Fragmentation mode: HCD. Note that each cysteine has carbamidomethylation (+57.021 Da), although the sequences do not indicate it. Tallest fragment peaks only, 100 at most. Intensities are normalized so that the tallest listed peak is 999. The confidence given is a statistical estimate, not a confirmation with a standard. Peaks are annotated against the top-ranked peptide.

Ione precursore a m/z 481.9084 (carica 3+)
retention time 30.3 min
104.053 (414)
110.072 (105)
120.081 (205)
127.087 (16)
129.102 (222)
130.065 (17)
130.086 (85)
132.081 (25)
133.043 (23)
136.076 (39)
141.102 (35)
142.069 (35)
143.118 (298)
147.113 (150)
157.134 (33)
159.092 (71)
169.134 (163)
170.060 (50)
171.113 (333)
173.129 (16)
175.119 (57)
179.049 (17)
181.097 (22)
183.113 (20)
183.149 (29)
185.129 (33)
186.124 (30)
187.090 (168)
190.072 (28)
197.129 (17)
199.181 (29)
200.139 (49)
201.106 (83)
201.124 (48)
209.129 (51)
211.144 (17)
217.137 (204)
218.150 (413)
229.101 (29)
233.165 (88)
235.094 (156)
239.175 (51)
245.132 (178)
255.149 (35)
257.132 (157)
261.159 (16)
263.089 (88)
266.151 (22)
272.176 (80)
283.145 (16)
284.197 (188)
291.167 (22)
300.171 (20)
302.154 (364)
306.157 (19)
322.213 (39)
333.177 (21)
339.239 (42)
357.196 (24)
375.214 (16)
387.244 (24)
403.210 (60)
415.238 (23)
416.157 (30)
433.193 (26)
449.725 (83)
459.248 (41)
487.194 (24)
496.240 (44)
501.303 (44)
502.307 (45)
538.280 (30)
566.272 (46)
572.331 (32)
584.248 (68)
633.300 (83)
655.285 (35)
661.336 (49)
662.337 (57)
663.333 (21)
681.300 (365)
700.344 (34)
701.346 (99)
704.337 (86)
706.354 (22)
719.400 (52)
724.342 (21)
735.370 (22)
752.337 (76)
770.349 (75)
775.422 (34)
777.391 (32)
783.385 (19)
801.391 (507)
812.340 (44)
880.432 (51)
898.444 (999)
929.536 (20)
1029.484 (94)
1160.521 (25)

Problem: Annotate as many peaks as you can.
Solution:
  147.11 y1 +K
  218.15 y2 +A
  333.18 y3 +D
  496.24 y4 +Y
  633.30 y5 +H
  704.34 y6 +A
  801.39 y7 +P
  898.44 y8 +P
  449.73 y8^2
  1029.48 y9 +M
  1160.52 y10 +M
  171.11 b2 +LG
  284.20 b3 +L
  415.24 b4 +M
  129.10 y1-H2O
  130.09 y1-NH3
  200.14 y2-H2O
  201.12 y2-NH3
  783.39 y7-H2O
  880.43 y8-H2O
  143.12 a2
  387.24 a4
  201.11 int MP-CO
  217.14 int LM-CO
  229.10 int MP
  235.09 int MM-CO
  245.13 int LM
  263.09 int MM
  266.15 int PPA
  302.15 int GLM
  306.16 int PAH
  403.21 int PPAH
  416.16 int HYD
  433.19 int GLMM
  487.19 int AHYD
  566.27 int PPAHY
  584.25 int PAHYD
  655.29 int PAHYDA
  681.30 int PPAHYD
  104.05 immonium M
  110.07 immonium H
  136.08 immonium Y

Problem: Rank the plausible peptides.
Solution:
1. LGLMMPPAHYDAK [99%]

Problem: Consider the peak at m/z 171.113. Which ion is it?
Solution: You are looking at b2 at m/z 171.113, which corresponds to the first 2 residues (LG), charge 1+.

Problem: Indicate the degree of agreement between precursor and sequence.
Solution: By calculation the m/z is 481.9090, which means an error of -1.1 ppm.